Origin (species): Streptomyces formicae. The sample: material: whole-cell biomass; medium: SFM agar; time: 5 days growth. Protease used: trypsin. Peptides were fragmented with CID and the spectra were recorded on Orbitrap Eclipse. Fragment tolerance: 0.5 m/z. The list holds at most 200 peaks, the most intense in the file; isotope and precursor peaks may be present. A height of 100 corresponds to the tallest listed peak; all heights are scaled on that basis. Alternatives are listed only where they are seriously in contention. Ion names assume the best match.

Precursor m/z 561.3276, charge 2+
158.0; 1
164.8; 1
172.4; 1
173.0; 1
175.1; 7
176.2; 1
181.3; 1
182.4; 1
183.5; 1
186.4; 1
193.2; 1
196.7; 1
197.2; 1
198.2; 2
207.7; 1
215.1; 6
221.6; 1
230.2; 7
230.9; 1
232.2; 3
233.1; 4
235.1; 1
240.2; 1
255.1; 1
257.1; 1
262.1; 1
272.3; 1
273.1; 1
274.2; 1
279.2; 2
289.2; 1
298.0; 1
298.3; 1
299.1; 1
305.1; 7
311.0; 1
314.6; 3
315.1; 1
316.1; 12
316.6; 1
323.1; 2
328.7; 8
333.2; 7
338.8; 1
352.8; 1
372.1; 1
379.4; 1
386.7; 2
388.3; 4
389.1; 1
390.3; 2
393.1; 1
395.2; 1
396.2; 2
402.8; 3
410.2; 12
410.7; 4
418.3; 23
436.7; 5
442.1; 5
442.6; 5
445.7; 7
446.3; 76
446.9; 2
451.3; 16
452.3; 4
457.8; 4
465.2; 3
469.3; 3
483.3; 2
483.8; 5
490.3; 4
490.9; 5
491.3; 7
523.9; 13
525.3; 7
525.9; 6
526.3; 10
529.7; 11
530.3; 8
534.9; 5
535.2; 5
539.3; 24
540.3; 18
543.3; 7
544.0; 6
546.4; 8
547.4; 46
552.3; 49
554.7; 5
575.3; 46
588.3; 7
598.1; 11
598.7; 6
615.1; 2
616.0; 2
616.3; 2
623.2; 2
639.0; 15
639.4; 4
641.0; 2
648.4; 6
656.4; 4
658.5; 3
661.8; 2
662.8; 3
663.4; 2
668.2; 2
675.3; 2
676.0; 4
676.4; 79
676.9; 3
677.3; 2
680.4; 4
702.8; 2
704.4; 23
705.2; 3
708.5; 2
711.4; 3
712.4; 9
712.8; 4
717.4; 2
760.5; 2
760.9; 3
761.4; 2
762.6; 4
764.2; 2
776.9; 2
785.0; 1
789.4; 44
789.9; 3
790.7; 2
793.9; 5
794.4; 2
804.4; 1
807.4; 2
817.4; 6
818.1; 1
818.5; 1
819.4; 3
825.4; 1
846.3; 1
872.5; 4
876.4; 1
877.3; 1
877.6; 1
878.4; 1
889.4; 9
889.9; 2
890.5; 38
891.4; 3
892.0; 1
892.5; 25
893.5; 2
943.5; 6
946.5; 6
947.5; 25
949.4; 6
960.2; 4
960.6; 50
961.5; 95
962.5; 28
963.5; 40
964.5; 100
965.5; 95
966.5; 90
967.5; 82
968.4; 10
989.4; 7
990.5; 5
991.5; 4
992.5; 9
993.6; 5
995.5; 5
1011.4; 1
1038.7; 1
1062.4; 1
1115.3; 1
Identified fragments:
| m/z | ion |
|---|---|
| 175.1 | y1+ +R |
| 232.2 | y2+ +G |
| 333.2 | y3+ +T |
| 446.3 | y4+ +I |
| 575.3 | y5+ +E |
| 704.4 | y6+ +E |
| 418.3 | b1+ +(+304.21)-L |
| 547.4 | b2+ +E |
| 676.4 | b3+ +E |
| 789.4 | b4+ +I |
| 890.5 | b5+ +T |
| 947.5 | b6+ +G |
| 316.1 | y3-NH3+ |
| 530.3 | b2-NH3+ |
| 658.5 | b3-H2O+ |
| 872.5 | b5-H2O+ |
| 390.3 | a1+ |
| 648.4 | a3+ |
| 552.3 | p-H2O++ |
| 705.2 | y6+ M+1 |
| 891.4 | b5+ M+1 |
Best candidate: (+304.21)-LEEITGR
Confidence in the match: 0.95
Matched intensity: 31%
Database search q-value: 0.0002
Observed mass: 1120.641 Da
Order taken from the database: none